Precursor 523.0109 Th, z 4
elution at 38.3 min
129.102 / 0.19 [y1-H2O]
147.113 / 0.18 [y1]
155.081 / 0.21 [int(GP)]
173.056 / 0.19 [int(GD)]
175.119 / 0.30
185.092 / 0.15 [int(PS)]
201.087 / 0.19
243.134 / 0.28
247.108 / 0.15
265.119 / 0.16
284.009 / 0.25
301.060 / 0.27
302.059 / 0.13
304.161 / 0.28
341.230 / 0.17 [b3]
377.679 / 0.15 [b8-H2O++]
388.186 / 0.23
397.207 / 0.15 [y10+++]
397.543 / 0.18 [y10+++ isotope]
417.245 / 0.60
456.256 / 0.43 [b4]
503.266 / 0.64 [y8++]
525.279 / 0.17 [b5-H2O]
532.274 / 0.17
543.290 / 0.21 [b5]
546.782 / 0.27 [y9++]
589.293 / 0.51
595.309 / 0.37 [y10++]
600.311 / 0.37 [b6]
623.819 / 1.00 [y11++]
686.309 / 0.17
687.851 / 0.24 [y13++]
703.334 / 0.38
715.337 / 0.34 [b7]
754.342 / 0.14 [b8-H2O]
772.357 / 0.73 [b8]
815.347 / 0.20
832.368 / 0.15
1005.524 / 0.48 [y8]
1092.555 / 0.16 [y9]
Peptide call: RLADSGDGAGPSPEEKDFLK (0.99)
Chemical formula: C89H141N25O33 | Theoretical neutral mass: 2088.0124 Da | Explained intensity: 62% | Source protein: G-patch domain and KOW motifs-containing protein (GPKOW, Q92917) | Location: 31-50 | Species: Homo sapiens | Precursor neutral mass: 2088.014 Da

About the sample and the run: Taxonomy: Homo sapiens. Proteins were digested with trypsin. Peptide fragmentation: HCD.